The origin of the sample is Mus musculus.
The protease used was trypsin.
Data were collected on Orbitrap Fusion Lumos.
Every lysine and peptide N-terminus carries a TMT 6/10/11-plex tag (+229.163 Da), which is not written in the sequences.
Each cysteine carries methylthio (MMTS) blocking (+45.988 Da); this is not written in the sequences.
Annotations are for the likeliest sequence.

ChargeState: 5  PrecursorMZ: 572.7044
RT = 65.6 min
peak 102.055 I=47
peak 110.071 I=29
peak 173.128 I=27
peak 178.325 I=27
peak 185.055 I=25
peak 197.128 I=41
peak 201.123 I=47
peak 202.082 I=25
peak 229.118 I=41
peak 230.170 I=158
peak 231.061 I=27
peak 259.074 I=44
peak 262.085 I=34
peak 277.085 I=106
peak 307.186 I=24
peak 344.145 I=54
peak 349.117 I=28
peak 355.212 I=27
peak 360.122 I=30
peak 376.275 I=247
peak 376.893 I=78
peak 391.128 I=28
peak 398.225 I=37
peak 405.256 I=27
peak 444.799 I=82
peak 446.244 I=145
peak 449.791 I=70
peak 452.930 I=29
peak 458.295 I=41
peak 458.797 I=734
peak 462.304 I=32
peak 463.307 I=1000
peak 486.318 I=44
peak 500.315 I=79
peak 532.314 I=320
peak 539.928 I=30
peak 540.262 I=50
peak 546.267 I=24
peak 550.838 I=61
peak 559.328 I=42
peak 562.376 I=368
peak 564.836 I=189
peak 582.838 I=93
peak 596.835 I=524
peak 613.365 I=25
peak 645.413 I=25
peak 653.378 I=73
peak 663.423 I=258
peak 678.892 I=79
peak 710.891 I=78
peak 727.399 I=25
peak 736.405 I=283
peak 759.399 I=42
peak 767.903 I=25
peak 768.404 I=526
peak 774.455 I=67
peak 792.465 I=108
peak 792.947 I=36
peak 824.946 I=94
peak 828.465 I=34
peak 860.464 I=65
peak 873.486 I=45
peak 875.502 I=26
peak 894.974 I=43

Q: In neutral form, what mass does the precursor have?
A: 2858.486 Da, which is the difference m/z − 1.00728 multiplied by 5.

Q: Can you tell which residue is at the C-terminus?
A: The residue is lysine (K).

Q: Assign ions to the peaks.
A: 102.055: imm(E); 173.128: int(TV-CO); 201.123: int(TV); 202.082: int(SN); 229.118: int(ID); 230.170: whole tag; 231.061: int(DD); 259.074: int(M[+15.9949]E-H2O); 262.085: int(NM[+15.9949]); 277.085: int(M[+15.9949]E); 344.145: int(IDD); 349.117: int(SNM[+15.9949]); 376.275: y1; 391.128: int(NM[+15.9949]E); 446.244: b2; 449.791: b4-H2O 2+; 458.797: b4 2+; 463.307: y2; 532.314: b5 2+; 559.328: b3; 562.376: y3; 596.835: b6 2+; 645.413: y4-H2O; 653.378: b7 2+; 663.423: y4; 710.891: b8 2+; 759.399: b9-H2O 2+; 768.404: b9 2+; 774.455: y5-H2O; 792.465: y5; 824.946: b10 2+; 860.464: b11 2+; 875.502: y6-CH4SO; 894.974: b12-H2O 2+

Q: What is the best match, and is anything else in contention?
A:
  SELKM[+15.9949]EIDDLASNM[+15.9949]ETVSK (prob. 0.99)

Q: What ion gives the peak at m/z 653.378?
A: m/z 653.378 corresponds to b7 2+, i.e. the first 7 residues (SELKMEI), charge 2+.